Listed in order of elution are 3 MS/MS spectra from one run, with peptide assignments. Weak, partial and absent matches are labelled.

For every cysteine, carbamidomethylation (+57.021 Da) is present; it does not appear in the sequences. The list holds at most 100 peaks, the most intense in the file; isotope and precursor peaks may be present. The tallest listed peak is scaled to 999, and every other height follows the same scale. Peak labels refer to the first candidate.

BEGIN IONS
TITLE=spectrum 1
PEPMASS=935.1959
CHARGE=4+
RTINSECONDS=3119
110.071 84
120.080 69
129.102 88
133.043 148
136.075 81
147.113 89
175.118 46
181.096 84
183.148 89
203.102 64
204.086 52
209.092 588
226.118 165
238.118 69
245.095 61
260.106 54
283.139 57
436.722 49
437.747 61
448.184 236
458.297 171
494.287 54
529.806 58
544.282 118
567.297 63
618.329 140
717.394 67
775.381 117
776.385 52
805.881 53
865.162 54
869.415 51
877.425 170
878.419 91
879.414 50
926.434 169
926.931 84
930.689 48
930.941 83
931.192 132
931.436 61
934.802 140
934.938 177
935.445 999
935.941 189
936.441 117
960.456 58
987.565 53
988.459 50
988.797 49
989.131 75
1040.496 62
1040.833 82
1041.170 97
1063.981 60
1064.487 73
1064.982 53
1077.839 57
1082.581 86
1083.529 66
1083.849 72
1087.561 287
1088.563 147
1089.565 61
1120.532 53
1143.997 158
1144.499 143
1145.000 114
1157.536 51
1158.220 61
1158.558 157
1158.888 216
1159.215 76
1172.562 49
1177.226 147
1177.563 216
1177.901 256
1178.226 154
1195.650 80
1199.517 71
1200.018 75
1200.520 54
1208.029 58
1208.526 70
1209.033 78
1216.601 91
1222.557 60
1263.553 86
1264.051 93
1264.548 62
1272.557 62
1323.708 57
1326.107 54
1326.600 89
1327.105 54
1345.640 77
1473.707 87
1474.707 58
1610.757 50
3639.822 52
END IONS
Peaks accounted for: {"147.113": "y1 +K", "458.297": "y4 +PTL", "618.329": "y5 +C", "717.394": "y6 +V", "877.425": "y7 +C", "1087.561": "y9 +PL", "544.282": "y9++", "1216.601": "y10 +E", "1345.640": "y11 +E", "1473.707": "y12 +Q", "1610.757": "y13 +H", "805.881": "y13++", "1063.981": "y17++", "1143.997": "y18++ +C", "1208.029": "y19++ +Q", "988.459": "y24+++", "1040.496": "y25+++ +R", "226.118": "b2 +PQ", "283.139": "b3 +G", "775.381": "b7", "436.722": "b8++ +P", "1082.581": "b10 +PL", "1195.650": "b11 +L", "1323.708": "b12 +Q", "1326.107": "b22++", "129.102": "y1-H2O", "1199.517": "y19-NH3++", "1263.553": "y20-NH3++", "209.092": "b2-NH3", "930.689": "parent-H2O++++", "930.941": "parent-NH3++++", "260.106": "CV internal", "110.071": "imm(H)", "133.043": "imm(C(cam))", "776.385": "b7 iso1", "931.192": "parent-NH3++++ iso1", "931.436": "parent-NH3++++ iso2", "988.797": "y24+++ iso1", "989.131": "y24+++ iso2", "1040.833": "y25+++ iso1", "1041.170": "y25+++ iso2", "1064.487": "y17++ iso1", "1064.982": "y17++ iso2", "1088.563": "y9 iso1", "1089.565": "y9 iso2", "1144.499": "y18++ iso1", "1145.000": "y18++ iso2", "1200.018": "y19-NH3++ iso1", "1200.520": "y19-NH3++ iso2", "1208.526": "y19++ iso1", "1209.033": "y19++ iso2", "1264.051": "y20-NH3++ iso1", "1264.548": "y20-NH3++ iso2", "1326.600": "b22++ iso1", "1327.105": "b22++ iso2", "1474.707": "y12 iso1"}
Candidates, best first:
  PQGPQ(-nh3)QRPPLLQQCCNELHQEEPLCVCPTLK (confidence 0.35)
  PQGPQQ(-nh3)RPPLLQQCCNELHQEEPLCVCPTLK (confidence 0.35)
  anything else (confidence 0.30)
Positional isomers that this scan does not fully resolve.

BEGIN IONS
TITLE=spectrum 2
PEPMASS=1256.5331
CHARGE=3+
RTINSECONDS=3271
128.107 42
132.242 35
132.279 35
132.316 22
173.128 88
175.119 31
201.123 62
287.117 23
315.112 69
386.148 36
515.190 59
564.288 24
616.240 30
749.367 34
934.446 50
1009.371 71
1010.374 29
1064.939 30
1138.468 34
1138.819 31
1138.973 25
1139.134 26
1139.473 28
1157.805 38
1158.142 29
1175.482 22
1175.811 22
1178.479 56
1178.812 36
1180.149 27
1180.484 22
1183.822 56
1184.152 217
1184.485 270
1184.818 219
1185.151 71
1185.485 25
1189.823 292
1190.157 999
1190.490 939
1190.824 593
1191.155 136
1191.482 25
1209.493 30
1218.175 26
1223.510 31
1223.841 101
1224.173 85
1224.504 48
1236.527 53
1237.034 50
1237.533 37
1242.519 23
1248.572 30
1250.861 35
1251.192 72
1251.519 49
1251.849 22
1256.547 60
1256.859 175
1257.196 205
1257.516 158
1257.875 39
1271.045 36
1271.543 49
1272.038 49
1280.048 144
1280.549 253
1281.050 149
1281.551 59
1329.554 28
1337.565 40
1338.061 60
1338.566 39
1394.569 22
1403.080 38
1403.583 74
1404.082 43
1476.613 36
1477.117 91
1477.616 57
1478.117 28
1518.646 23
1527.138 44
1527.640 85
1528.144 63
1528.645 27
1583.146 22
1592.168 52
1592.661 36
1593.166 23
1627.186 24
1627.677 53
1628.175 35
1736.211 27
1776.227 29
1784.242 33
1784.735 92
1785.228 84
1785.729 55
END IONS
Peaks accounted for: {"175.119": "y1 +R", "564.288": "y5", "749.367": "y7 +GQ", "934.446": "y9 +GQ", "1248.572": "y12 +GQE", "1064.939": "y20++", "1138.468": "y21++ +F", "1236.527": "y23++ +PV", "1280.048": "y24++ +S", "1337.565": "y25++ +D", "1403.080": "y26++ +M", "1476.613": "y27++ +F", "1527.138": "y28++ +T", "1627.186": "y30++ +AE", "1784.242": "y33++ +PGC", "1189.823": "y33+++", "1223.510": "y34+++ +T", "201.123": "b2 +VT", "1209.493": "b11", "1271.045": "y24-H2O++", "1394.569": "y26-NH3++", "1518.646": "y28-NH3++", "1583.146": "y29-NH3++", "173.128": "a2", "315.112": "PGC internal", "386.148": "PGCA internal", "515.190": "PGCAE internal", "616.240": "PGCAET internal", "1138.973": "y21++ iso1", "1139.473": "y21++ iso2", "1190.157": "y33+++ iso1", "1190.490": "y33+++ iso2", "1190.824": "y33+++ iso3", "1223.841": "y34+++ iso1", "1224.173": "y34+++ iso2", "1224.504": "y34+++ iso3", "1237.034": "y23++ iso1", "1237.533": "y23++ iso2", "1271.543": "y24-H2O++ iso1", "1272.038": "y24-H2O++ iso2", "1280.549": "y24++ iso1", "1281.050": "y24++ iso2", "1281.551": "y24++ iso3", "1338.061": "y25++ iso1", "1338.566": "y25++ iso2", "1403.583": "y26++ iso1", "1404.082": "y26++ iso2", "1477.117": "y27++ iso1", "1477.616": "y27++ iso2", "1478.117": "y27++ iso3", "1527.640": "y28++ iso1", "1528.144": "y28++ iso2", "1528.645": "y28++ iso3", "1627.677": "y30++ iso1", "1628.175": "y30++ iso2", "1784.735": "y33++ iso1", "1785.228": "y33++ iso2", "1785.729": "y33++ iso3"}
Candidates, best first:
  VTPGCAETFMDSPVFGQGQSQEQGQEGQGQGQGFR with a potassium ion in place of a proton (+37.956 Da); the site is not settled (confidence 0.90)

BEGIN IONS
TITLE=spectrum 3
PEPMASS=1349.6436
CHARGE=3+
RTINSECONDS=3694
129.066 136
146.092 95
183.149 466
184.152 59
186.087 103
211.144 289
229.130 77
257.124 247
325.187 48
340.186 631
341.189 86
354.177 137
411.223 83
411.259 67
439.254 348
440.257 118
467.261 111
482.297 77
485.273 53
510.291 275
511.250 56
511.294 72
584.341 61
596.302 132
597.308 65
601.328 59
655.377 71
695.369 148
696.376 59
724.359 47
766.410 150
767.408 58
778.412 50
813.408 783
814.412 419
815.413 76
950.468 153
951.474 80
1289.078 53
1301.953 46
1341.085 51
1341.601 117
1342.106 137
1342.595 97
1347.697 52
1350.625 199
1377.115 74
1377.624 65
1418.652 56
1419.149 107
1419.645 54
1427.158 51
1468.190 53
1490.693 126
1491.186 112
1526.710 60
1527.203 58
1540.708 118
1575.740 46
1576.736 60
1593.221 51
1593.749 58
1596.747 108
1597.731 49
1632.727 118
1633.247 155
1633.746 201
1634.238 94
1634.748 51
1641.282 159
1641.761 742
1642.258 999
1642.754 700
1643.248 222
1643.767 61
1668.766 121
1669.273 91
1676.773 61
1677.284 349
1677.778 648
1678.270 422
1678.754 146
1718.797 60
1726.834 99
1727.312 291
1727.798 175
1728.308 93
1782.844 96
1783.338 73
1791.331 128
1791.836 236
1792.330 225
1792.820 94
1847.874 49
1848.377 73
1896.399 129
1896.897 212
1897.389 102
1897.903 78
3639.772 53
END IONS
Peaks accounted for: {"601.328": "y7", "813.408": "y9 +PN(deam)", "950.468": "y10 +H", "1347.697": "y14", "1676.773": "y31++", "129.066": "b2 +AG", "257.124": "b3 +Q", "354.177": "b4 +P", "467.261": "b5 +I", "596.302": "b6 +E", "695.369": "b7 +V", "766.410": "b8 +A", "186.087": "y2-H2O", "1341.601": "b24-H2O++", "1540.708": "b28-NH3++", "229.130": "a3", "340.186": "PIE internal", "439.254": "PIEV internal", "510.291": "PIEVA internal", "511.250": "PN(deam)GGAI internal", "341.189": "PIE internal iso1", "440.257": "PIEV internal iso1", "511.294": "PIEVA internal iso1", "597.308": "b6 iso1", "696.376": "b7 iso1", "767.408": "b8 iso1", "814.412": "y9 iso1", "815.413": "y9 iso2", "951.474": "y10 iso1", "1342.106": "b24-H2O++ iso1"}
Candidates, best first:
  AGQPIEVAPSYVFLACNHCSSYFTGQVLHPN(deam)GGAIVNA (confidence 0.85)
  anything else (confidence 0.15)
Bonds covered: 11 of 37; Source protein: 3-oxoacyl-[acyl-carrier-protein] reductase (HID58_042886, A0ABQ8BGB3)

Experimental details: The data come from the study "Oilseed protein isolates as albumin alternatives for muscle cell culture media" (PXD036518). The study tests bulk oilseed protein isolates from rapeseed, cottonseed and soybean as cheap replacements for recombinant albumin in serum-free media for bovine muscle stem cells. The isolates were characterized by shotgun proteomics to relate their protein composition to their function in culture. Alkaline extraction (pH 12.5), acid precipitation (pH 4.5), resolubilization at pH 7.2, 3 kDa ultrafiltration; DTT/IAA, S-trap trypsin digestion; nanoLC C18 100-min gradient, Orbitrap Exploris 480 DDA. Sample conditions: organism: Brassica napus; material: rapeseed protein isolate; extract: alkaline extraction, acid precipitation, soluble at pH 7.2, ultrafiltration 3 kDa. Proteins were cut into peptides with trypsin. Spectra were acquired by HCD fragmentation; the instrument was Orbitrap Exploris 480.